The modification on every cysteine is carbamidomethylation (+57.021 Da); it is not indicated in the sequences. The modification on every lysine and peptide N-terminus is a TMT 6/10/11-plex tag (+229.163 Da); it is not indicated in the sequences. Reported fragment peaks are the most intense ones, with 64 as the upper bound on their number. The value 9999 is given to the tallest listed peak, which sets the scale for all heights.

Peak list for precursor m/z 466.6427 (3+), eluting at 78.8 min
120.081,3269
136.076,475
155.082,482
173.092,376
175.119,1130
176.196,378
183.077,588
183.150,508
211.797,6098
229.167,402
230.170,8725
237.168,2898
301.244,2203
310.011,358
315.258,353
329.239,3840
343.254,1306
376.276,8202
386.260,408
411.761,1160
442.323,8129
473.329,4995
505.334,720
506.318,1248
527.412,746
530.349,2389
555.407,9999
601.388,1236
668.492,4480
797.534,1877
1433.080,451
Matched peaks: y1 at 376.276, y2 at 473.329, y2++ at 237.168, y3 at 530.349, y4 at 601.388, b1 at 329.239, b2 at 442.323, b3 at 555.407, b4 at 668.492, b5 at 797.534, a1 at 301.244, a3 at 527.412, int(GP) at 155.082, cleaved tag at 230.170
Candidate: VLLLEAGPK, almost certain, 99%
Mods: only the fixed ones | Theoretical neutral mass: 1396.9059 Da | Share of listed intensity explained: 76% | Cleavages seen: 8 of 8 | Source protein: Choline dehydrogenase, mitochondrial (Chdh, Q8BJ64) | Observed mass: 1396.906 Da | Order taken from the database: none

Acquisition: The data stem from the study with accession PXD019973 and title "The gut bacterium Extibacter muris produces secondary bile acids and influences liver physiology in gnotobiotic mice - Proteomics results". The sample was obtained from Mus musculus. The sample: material: liver. Digested with trypsin. The instrument in this experiment was Q Exactive HF.